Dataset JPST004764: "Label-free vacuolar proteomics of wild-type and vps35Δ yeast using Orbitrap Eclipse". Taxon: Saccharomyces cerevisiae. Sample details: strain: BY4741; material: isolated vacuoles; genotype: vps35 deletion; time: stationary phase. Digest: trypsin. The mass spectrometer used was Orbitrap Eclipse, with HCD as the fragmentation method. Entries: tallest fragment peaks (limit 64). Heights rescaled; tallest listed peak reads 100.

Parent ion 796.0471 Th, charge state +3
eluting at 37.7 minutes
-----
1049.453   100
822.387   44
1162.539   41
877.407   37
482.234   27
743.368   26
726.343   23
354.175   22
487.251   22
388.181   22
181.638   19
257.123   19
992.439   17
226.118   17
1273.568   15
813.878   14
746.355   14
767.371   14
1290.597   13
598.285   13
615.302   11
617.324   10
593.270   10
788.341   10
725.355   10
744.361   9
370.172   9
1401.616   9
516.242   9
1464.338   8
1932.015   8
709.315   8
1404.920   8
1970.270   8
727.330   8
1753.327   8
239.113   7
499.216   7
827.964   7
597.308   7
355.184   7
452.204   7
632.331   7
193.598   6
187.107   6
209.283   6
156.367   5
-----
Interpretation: VSSNVQQPQQQLGDMENNLEK (very strong, 99%)
Formula: C97H160N30O38S; Theoretical neutral mass: 2385.1231 Da; Error: -1.5 ppm; Matched intensity: 70%; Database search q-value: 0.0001; Protein match: Regulator of Ty1 transposition protein 102 (RTT102, P53330); Species: Saccharomyces cerevisiae; Residues the ladder does not order: V1-S2, S3-N4, P8-Q10, M15-E16, N17-K21
Assignments:
m/z 187.107: b_2
m/z 226.118: internal-QP
m/z 257.123: internal-QQ
m/z 354.175: internal-QQP
m/z 370.172: b_4-H2O
m/z 388.181: b_4
m/z 482.234: internal-QQPQ
m/z 487.251: b_5
m/z 598.285: b_6-NH3
m/z 615.302: b_6
m/z 617.324: y_5
m/z 725.355: b_7-H2O
m/z 726.343: b_7-NH3
m/z 743.368: b_7
m/z 813.878: y_14-NH3 2+
m/z 822.387: y_14 2+
m/z 877.407: y_7
m/z 992.439: y_8
m/z 1049.453: y_9
m/z 1162.539: y_10
m/z 1273.568: y_11-NH3
m/z 1290.597: y_11